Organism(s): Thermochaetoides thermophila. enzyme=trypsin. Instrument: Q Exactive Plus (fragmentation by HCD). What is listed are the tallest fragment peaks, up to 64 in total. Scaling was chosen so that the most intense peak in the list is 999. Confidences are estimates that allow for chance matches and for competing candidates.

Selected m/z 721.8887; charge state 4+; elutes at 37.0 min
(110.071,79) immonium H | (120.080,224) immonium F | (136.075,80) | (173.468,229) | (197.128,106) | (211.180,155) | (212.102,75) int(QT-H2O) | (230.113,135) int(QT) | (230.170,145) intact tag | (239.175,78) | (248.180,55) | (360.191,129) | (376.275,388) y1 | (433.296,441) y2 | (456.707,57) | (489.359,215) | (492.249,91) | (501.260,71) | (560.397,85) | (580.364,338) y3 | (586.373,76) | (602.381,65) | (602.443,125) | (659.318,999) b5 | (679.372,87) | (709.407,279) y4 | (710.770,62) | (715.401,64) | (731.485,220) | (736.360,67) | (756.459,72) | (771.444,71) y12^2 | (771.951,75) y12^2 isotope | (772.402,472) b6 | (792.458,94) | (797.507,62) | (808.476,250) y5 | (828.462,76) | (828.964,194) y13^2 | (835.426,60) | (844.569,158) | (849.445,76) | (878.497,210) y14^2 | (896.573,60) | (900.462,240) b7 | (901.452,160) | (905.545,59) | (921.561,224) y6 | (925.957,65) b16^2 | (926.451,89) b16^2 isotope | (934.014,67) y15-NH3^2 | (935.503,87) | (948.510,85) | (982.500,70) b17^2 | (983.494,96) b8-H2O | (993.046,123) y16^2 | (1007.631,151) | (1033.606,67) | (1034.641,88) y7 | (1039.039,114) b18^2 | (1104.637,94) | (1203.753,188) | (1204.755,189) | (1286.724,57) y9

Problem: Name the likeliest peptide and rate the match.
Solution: (tmt)-AEGGDIQTQVDAALDHLLVQ(deam)FGK(tmt)
Confidence: 99%

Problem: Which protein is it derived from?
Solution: Transaldolase (CTHT_0013420, G0S1F6, Chaetomium thermophilum), residues 62 to 84.